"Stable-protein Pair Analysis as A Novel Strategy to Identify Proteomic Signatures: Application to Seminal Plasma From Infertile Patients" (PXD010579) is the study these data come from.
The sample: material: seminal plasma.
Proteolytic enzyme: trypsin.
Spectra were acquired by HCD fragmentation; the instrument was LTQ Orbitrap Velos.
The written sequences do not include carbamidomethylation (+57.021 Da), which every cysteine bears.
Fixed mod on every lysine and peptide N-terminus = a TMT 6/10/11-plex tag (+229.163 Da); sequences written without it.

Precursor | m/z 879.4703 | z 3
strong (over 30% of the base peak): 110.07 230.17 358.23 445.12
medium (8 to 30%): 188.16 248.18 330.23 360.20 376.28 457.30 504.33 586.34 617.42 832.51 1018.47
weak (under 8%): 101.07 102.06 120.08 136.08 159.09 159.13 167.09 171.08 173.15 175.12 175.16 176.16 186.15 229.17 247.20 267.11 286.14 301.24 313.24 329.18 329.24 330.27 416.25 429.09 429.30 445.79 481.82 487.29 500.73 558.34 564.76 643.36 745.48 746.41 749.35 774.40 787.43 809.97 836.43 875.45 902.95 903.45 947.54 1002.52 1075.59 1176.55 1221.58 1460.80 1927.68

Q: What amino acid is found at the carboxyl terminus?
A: That is lysine (K).

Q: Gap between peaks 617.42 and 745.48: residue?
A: The distance between the peaks is 128.06, which fits the residue mass of glutamine (Q), 128.06.

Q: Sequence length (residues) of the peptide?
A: 16 amino acid residues.

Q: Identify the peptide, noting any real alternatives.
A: QVEGMEDWKQDSQLQK, near certain, 99%

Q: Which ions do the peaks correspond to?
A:
* 230.17 = cleaved tag
* 358.23 = b1
* 376.28 = y1
* 1018.47 = b7
* 330.23 = a1
* 586.34 = b3
* 457.30 = b2
* 504.33 = y2
* 617.42 = y3
* 832.51 = y5
* 429.30 = a2
* 643.36 = b4
* 774.40 = b5
* 809.97 = y9^2+
* 903.45 = b6
* 1075.59 = y7
* 746.41 = a5
* 947.54 = y6
* 787.43 = int. DWKQ
* 159.09 = immonium W
* 745.48 = y4
* 902.95 = b11^2+
* 836.43 = b10-H2O^2+
* 286.14 = int. VEG
* 102.06 = immonium E
* 558.34 = a3
* 329.18 = int. SQL
* 101.07 = immonium Q
* 875.45 = a6

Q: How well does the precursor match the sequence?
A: Calc. m/z 879.4701, error +0.2 ppm.

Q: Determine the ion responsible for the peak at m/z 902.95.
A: The ion at m/z 902.95 is b11^2+, corresponding to the first 11 residues (QVEGMEDWKQD), charge 2+.

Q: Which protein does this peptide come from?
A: Zinc-alpha-2-glycoprotein (AZGP1, P25311), residues 76 to 91.

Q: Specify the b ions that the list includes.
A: b1, b2, b3, b4, b5, b6, b7 and b11.